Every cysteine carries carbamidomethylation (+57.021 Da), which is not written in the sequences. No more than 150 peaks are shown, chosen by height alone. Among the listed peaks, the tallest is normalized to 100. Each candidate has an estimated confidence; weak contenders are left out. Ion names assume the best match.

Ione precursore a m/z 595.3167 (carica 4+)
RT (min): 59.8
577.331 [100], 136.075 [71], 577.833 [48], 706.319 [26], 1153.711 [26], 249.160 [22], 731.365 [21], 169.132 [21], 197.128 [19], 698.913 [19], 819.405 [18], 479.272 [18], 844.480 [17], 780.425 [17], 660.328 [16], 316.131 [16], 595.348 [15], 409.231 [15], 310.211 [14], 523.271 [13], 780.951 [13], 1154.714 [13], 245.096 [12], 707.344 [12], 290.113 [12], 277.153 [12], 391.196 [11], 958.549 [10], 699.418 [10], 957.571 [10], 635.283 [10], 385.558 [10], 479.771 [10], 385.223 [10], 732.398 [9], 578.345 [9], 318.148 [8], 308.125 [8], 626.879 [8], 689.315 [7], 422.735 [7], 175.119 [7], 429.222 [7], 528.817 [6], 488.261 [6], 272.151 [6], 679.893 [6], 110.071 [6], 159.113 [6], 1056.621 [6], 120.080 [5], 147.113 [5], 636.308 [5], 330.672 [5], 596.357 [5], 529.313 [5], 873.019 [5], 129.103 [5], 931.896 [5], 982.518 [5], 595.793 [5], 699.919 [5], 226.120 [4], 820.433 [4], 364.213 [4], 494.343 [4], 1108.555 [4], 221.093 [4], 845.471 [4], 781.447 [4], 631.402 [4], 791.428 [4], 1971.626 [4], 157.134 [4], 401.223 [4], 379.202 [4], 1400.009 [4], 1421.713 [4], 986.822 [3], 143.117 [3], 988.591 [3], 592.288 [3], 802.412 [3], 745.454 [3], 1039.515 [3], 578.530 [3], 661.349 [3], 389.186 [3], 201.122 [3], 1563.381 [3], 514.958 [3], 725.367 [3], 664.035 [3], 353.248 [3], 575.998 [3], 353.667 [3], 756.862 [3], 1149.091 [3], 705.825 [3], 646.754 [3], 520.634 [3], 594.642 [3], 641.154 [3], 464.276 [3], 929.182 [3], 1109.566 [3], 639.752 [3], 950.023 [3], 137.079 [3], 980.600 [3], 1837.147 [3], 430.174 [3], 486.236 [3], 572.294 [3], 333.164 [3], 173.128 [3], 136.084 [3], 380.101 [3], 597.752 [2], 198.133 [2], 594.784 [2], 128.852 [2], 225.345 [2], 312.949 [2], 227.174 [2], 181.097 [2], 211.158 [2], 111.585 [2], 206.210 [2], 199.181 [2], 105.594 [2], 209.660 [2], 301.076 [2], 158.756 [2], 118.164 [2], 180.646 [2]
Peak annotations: 175.119 y1 | 409.231 y3 | 523.271 y4 | 660.328 y5 | 330.672 y5++ | 731.365 y6 | 422.735 y7++ | 479.272 y8++ | 1056.621 y9 | 577.331 y10++ | 385.223 y10+++ | 780.425 y14++ | 277.153 b2 | 391.196 b3 | 635.283 b5 | 706.319 b6 | 819.405 b7 | 1421.713 b13 | 249.160 a2 | 169.132 internal-VP-CO | 197.128 internal-VP | 199.181 internal-LL-CO | 221.093 internal-YG | 227.174 internal-LL | 245.096 internal-PM[Oxidation] | 290.113 internal-YGS-H2O | 308.125 internal-YGS | 310.211 internal-PVL | 316.131 internal-PM[Oxidation]A | 430.174 internal-NPM[Oxidation]A | 110.071 imm. H | 136.075 imm. Y | 137.079 imm. Y isotope | 198.133 internal-VP isotope | 385.558 y10+++ isotope | 479.771 y8++ isotope | 577.833 y10++ isotope
Potential peptides:
1. LYNPM[Oxidation]ALYGSVPVLLAHNPHR - firm
PTMs: oxidation on M5; Bonds covered: 14 of 20; Protein's organism: Homo sapiens; Observed mass: 2377.238 Da; Order not fixed by the main ion series: L1-Y2, P4-M5, Y8-V11, P19-H20

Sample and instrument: The sample under study is from Homo sapiens. Fragment ions were generated by HCD.